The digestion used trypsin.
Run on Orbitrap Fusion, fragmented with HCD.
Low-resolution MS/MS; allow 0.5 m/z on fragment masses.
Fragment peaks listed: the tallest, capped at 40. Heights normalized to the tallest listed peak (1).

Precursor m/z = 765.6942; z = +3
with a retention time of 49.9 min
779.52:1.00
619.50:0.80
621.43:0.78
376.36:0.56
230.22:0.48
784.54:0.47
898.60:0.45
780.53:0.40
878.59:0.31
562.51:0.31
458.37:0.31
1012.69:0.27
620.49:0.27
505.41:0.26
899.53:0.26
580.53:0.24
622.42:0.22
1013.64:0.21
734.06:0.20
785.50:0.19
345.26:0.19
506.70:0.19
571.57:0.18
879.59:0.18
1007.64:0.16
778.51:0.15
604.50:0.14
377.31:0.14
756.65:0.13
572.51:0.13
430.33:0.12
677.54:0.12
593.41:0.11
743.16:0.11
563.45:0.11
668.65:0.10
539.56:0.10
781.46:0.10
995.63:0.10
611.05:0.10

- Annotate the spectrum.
  376.36 is y1 +K[+229.1629], 505.41 is y2 +E, 562.51 is y3 +G, 619.50 is y4 +G, 779.52 is y5 +C[+57.0215], 878.59 is y6 +V, 1007.64 is y7 +E, 756.65 is y11(2+), 345.26 is b1 +[+229.1629]-D, 458.37 is b2 +I, 621.43 is b3 +Y, 784.54 is b4 +Y, 898.60 is b5 +N, 1012.69 is b6 +N, 580.53 is b7(2+) +M[+15.9949], 995.63 is b6-NH3, 571.57 is b7-H2O(2+), 430.33 is a2, 593.41 is a3, 377.31 is y1+i, 563.45 is y3+i, 620.49 is y4+i, 622.42 is b3+i, 780.53 is y5+i, 785.50 is b4+i, 879.59 is y6+i, 899.53 is b5+i, 1013.64 is b6+i

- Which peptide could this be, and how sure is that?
  [+229.1629]-DIYYNNM[+15.9949]EEVC[+57.0215]GGEK[+229.1629] (0.99)

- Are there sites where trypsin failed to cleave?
  Zero missed sites.